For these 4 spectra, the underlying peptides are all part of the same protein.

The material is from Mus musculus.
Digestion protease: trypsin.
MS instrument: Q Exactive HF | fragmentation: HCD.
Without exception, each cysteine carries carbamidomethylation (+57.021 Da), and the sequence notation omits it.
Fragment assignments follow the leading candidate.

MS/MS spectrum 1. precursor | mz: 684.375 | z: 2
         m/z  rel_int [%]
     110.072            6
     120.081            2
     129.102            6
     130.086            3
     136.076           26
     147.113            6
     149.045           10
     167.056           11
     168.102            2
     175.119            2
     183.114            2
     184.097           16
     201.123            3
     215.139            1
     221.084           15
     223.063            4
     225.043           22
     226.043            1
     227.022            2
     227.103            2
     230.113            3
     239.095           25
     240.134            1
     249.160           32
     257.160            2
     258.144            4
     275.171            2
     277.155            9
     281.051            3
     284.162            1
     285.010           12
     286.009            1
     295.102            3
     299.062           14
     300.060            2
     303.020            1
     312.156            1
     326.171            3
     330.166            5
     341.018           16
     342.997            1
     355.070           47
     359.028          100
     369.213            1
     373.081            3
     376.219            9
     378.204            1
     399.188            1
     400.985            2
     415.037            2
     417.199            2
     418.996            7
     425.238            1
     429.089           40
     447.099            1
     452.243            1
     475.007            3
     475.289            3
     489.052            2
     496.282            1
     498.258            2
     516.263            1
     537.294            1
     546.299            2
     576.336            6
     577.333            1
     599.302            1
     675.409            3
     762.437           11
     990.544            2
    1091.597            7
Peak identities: 129.102 y1-H2O, 130.086 y1-NH3, 136.076 imm(Y), 147.113 y1, 249.160 a2, 257.160 y2-H2O, 258.144 y2-NH3, 275.171 y2, 277.155 b2, 376.219 y3, 378.204 b3, 399.188 int TK[Succinyl]S-H2O, 417.199 int TK[Succinyl]S, 475.289 y4, 516.263 int TK[Succinyl]SV, 537.294 y9-H2O^2+, 546.299 y9^2+, 576.336 y5, 675.409 y6, 762.437 y7, 990.544 y8, 1091.597 y9
Potential peptides: {"YITK[Succinyl]SVTVTQK": "high"}

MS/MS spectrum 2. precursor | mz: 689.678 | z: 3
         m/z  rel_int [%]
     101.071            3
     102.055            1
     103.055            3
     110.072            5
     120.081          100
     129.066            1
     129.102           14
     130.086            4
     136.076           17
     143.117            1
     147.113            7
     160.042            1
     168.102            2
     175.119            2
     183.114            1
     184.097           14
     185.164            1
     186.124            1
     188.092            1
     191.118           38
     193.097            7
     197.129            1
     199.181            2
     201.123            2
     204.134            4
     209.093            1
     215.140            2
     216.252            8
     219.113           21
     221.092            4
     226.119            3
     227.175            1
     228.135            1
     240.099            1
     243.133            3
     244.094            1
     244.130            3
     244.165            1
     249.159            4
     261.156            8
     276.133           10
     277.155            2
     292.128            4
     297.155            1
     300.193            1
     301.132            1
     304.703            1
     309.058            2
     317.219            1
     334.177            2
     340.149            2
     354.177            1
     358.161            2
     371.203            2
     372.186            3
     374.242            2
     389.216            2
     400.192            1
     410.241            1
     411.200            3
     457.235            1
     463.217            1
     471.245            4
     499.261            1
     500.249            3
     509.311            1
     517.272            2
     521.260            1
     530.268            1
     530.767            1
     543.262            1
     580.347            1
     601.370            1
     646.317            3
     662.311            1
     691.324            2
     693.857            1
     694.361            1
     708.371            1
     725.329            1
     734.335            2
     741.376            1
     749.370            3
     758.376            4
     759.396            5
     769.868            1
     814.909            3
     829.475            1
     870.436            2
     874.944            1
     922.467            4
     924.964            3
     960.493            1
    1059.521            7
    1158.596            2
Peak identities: 101.071 imm(Q), 102.055 imm(E), 110.072 imm(H), 120.081 imm(F), 129.066 int AG, 129.102 y1-H2O, 130.086 y1-NH3, 136.076 imm(Y), 147.113 y1, 191.118 a2, 193.097 int GY-CO, 215.140 int IE-CO, 219.113 b2, 221.092 int GY, 243.133 int IE, 244.130 y2-NH3, 249.159 int YI-CO, 261.156 y2, 276.133 b3, 277.155 int YI, 292.128 int AGY, 301.132 int HY, 334.177 int GYI, 340.149 int EK[Succinyl]-H2O, 358.161 int EK[Succinyl], 371.203 y6-H2O^2+, 372.186 y3-NH3, 389.216 y3, 463.217 int GYIE, 471.245 int IEK[Succinyl], 499.261 y4-H2O, 500.249 y4-NH3, 517.272 y4, 521.260 y8-H2O^2+, 530.268 y8^2+, 530.767 y8^2+ isotope, 646.317 y5, 693.857 y10^2+, 694.361 y10^2+ isotope, 741.376 y6-H2O, 749.370 y11-H2O^2+, 758.376 y11^2+, 759.396 y6, 814.909 y12^2+, 922.467 y7, 924.964 y14^2+, 960.493 y15^2+, 1059.521 y8, 1158.596 y9
Potential peptides: {"FAGYIEK[Succinyl]VHYLEQQNK": "high"}

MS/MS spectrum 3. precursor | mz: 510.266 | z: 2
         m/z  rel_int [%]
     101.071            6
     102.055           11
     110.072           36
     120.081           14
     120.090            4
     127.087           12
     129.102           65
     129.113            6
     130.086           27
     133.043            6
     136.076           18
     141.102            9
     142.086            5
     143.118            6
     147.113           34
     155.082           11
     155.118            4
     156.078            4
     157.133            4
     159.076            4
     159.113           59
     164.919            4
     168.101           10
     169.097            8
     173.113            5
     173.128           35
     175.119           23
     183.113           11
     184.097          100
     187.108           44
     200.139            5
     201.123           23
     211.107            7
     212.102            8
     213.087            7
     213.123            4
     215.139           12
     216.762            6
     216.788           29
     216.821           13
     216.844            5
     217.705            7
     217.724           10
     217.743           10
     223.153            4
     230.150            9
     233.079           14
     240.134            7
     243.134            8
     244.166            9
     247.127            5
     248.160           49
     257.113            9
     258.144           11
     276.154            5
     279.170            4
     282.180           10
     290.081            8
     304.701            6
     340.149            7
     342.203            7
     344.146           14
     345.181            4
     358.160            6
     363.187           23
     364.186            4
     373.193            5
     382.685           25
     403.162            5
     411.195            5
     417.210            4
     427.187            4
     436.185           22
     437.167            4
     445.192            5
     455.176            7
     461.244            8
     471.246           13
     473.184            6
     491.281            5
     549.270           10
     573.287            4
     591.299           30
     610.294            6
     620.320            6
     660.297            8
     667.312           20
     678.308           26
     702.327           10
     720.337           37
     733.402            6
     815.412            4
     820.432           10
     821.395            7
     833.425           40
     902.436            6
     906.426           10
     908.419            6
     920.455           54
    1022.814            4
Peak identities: 102.055 imm(E), 129.102 y1-H2O, 130.086 y1-NH3, 147.113 y1, 159.113 a2, 169.097 b2-H2O, 187.108 b2, 230.150 y2-H2O, 248.160 y2, 282.180 b3-H2O, 363.187 y3, 445.192 int K[Succinyl]DT, 455.176 int EK[Succinyl]D-H2O, 471.246 int LEK[Succinyl], 473.184 int EK[Succinyl]D, 573.287 y4-H2O, 591.299 y4, 702.327 y5-H2O, 720.337 y5, 815.412 y6-H2O, 833.425 y6, 902.436 y7-H2O, 920.455 y7
Potential peptides: {"VSLEK[Succinyl]DTK": "high"}
Another precursor seems to contribute: LSGPGGSGSFR [z=2] - 175.119 y1, 201.123 b2, 258.144 b3, 610.294 y6, 667.312 y7, 908.419 y10

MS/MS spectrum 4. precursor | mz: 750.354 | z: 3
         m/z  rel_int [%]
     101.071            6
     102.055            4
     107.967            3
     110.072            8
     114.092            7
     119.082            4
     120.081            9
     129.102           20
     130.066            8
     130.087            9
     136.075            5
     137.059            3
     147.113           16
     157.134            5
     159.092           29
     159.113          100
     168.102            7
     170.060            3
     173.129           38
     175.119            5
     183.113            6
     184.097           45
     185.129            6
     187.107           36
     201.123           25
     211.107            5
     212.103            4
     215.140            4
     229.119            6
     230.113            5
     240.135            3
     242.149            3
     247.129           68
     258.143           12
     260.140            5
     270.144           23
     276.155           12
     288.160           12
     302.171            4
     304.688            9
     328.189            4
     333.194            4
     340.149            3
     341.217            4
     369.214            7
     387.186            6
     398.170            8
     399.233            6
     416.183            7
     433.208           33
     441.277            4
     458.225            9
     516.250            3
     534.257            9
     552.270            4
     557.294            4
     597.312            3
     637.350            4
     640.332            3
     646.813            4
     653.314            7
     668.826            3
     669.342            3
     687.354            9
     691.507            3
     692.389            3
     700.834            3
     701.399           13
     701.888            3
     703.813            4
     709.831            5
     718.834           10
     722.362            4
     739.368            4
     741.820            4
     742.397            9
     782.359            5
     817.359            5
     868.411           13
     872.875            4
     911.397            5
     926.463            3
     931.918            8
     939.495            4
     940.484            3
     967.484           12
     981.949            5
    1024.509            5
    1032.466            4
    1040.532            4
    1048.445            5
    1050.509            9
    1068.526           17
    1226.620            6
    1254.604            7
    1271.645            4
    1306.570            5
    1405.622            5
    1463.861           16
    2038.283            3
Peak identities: 101.071 imm(Q), 102.055 imm(E), 110.072 imm(H), 120.081 imm(F), 129.102 y1-H2O, 130.066 y2-NH3^2+, 130.087 y1-NH3, 147.113 y1, 159.113 a2, 187.107 b2, 258.143 y2-H2O, 270.144 b3-H2O, 276.155 y2, 288.160 b3, 302.171 int TVT, 369.214 b4-H2O, 387.186 y3-H2O, 458.225 int TQK[Succinyl], 534.257 y4-H2O, 552.270 y4, 557.294 int VTQK[Succinyl], 653.314 y5, 782.359 y6, 817.359 y12^2+, 872.875 y13-NH3^2+, 911.397 y7, 931.918 y14^2+, 1048.445 y8, 1405.622 y11
Potential peptides: {"SVTVTQK[Succinyl]VEEHEETFEEK": "high"}

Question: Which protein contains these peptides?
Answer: Neurofilament medium polypeptide (Nefm, P08553).

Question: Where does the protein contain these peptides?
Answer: FAGYIEKVHYLEQQNK (110-125), VSLEKDTK (688-695), YITKSVTVTQK (804-814), SVTVTQKVEEHEETFEEK (808-825).

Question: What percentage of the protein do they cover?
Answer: 5% of the protein: 46 of 848 residues.